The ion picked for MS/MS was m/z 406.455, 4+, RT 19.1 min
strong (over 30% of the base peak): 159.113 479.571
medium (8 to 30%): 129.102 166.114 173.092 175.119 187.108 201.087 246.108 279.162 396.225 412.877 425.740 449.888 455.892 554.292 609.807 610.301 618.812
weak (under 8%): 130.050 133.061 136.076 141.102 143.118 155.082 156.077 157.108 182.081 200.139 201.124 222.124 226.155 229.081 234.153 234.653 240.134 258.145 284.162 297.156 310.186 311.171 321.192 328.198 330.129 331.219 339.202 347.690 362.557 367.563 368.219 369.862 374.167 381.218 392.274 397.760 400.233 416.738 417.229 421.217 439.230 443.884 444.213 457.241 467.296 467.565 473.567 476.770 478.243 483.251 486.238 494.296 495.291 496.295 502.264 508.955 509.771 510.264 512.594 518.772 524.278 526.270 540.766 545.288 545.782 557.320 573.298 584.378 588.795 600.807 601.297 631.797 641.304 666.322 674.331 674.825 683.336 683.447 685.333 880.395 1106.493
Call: SVAEEAADRHPERR
Confidence in the match: high, 99%
PTMs: none
Chemical formula: C65H107N25O24
Theoretical neutral mass: 1621.7921 Da
Backbone bonds with an ion: 12 of 13
From protein: Coiled-coil domain-containing protein 124 (CCDC124, Q96CT7)
Location: 155-168
Observed mass: 1621.791 Da
Cleavage: one end was not made by the enzyme
Peak assignments:
* 175.119 = y1
* 331.219 = y2
* 166.114 = y2++
* 557.320 = y4
* 279.162 = y4++
* 347.690 = y5++
* 425.740 = y6++
* 284.162 = y6+++
* 483.251 = y7++
* 518.772 = y8++
* 554.292 = y9++
* 369.862 = y9+++
* 618.812 = y10++
* 412.877 = y10+++
* 683.336 = y11++
* 455.892 = y11+++
* 479.571 = y12+++
* 512.594 = y13+++
* 187.108 = b2
* 258.145 = b3
* 157.108 = y1-H2O
* 222.124 = y3-NH3++
* 416.738 = y6-H2O++
* 417.229 = y6-NH3++
* 509.771 = y8-H2O++
* 510.264 = y8-NH3++
* 545.288 = y9-H2O++
* 545.782 = y9-NH3++
* 609.807 = y10-H2O++
* 610.301 = y10-NH3++
* 674.331 = y11-H2O++
* 674.825 = y11-NH3++
* 240.134 = b3-H2O
* 159.113 = a2
* 173.092 = int. AE-CO
* 201.087 = int. AE
* 330.129 = int. AEE

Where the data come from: Sample organism: Homo sapiens. Sample conditions: strain: HEK 293T; extract: chymotrypsin digest. Digested with chymotrypsin. Spectra were acquired by HCD fragmentation; the instrument was Q Exactive.